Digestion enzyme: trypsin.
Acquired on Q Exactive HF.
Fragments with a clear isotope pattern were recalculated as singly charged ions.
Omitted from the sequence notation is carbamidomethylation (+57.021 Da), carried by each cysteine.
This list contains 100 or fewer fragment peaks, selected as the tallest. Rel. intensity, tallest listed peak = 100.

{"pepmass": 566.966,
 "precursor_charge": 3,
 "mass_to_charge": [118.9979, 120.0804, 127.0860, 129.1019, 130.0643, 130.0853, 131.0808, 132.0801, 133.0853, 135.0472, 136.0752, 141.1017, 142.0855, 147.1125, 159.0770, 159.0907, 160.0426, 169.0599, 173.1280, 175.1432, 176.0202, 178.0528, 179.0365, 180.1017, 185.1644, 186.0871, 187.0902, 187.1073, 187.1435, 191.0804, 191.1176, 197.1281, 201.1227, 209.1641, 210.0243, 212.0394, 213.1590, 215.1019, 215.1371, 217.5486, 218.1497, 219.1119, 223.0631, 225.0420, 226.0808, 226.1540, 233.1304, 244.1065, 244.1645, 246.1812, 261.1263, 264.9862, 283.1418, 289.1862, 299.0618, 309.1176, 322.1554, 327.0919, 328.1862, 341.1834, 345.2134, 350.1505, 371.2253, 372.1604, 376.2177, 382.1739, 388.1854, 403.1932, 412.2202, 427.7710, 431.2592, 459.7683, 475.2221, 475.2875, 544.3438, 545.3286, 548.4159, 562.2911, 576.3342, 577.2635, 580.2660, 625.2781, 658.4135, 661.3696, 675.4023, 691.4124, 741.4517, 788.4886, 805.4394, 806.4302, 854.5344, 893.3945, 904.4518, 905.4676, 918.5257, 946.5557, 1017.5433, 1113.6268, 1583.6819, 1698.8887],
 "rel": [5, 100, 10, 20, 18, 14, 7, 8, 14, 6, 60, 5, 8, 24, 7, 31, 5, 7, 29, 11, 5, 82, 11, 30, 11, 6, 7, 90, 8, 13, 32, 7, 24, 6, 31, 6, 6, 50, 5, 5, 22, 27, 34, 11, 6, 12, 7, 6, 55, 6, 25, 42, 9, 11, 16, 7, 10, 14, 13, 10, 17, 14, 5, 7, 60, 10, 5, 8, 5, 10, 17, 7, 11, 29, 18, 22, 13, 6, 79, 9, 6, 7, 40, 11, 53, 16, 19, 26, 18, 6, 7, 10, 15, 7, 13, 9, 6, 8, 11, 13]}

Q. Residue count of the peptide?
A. Length: 16 residues.

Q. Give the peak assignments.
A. [(147.1125, "y(1)"), (218.1497, "y(2)"), (289.1862, "y(3)"), (376.2177, "y(4)"), (475.2875, "y(5)"), (576.3342, "y(6)"), (675.4023, "y(7)"), (788.4886, "y(8)"), (946.5557, "y(10)"), (219.1119, "b(2)"), (382.1739, "b(3)"), (625.2781, "b(5)"), (129.1019, "y(1)-H2O"), (130.0853, "y(1)-NH3"), (201.1227, "y(2)-NH3"), (180.1017, "y(4)-NH3++"), (1113.6268, "y(12)-H2O"), (893.3945, "b(8)-H2O"), (191.1176, "a(2)"), (1698.8887, "p"), (371.2253, "GTLV internal"), (120.0804, "imm. F"), (136.0752, "imm. Y"), (159.0907, "imm. W")]

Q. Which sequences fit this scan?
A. FAYWGQGTLVTVSAAK
ID confidence: confident, 99%
Not ruled out: none in contention

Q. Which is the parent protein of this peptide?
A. Ig-like domain-containing protein (Q9D8L4), residues 125 to 140; it is shared, with other genes numbering 3.

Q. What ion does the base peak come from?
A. The peak at m/z 120.0804 belongs to imm. F, i.e. the immonium ion of phenylalanine.

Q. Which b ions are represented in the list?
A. b2, b3 and b5.